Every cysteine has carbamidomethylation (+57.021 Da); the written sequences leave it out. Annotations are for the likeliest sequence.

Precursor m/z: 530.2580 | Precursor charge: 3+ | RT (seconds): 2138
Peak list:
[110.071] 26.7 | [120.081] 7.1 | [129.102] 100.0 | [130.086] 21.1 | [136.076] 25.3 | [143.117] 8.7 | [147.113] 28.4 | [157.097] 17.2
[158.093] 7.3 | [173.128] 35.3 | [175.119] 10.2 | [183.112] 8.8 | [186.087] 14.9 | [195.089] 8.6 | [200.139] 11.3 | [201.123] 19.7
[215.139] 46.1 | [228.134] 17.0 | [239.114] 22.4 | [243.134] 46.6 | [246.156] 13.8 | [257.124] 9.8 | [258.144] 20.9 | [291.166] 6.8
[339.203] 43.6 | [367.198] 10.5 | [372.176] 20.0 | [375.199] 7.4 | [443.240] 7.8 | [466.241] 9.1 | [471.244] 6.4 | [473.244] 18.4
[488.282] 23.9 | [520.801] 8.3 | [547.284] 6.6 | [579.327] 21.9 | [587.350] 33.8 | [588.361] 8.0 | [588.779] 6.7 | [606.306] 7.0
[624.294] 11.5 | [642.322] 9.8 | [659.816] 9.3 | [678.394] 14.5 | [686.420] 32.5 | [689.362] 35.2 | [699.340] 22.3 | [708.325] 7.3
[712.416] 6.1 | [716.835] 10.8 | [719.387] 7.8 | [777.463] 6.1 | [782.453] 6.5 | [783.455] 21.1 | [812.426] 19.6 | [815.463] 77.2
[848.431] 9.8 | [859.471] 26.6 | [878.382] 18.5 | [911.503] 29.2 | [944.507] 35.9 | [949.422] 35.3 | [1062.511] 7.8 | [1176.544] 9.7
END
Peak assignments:
147.113	y1 +K
547.284	y4 +ERD
878.382	y7 +TDD
949.422	y8 +A
1062.511	y9 +I
1176.544	y10 +N
588.779	y10^2
624.294	y11^2 +A
659.816	y12^2 +A
716.835	y13^2 +N
157.097	b1 +(+43.01)-I
812.426	b8
130.086	y1-NH3
708.325	y13-NH3^2
129.102	a1
257.124	int. NAA
Leading candidate: (+43.01)-INAANIATDDERDK - 90%
Modified residues: carbamylation on the N-terminus
Calculated monoisotopic mass: 1587.7489 Da
Precursor error: +2.1 ppm
Matched intensity: 26%
Bond coverage: 10 of 13
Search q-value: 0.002
Measured neutral mass: 1587.752 Da

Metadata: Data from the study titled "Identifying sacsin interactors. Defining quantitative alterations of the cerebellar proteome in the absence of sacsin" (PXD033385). Species listed for the study: Homo sapiens and Mus musculus. Sample conditions: strain: C57BL/6; material: cerebellum; genotype: wild type; extract: whole tissue lysate (8 M urea); method: Orbitrap Exploris 480. Digestion of the proteins employed trypsin. Precursors were fragmented using HCD.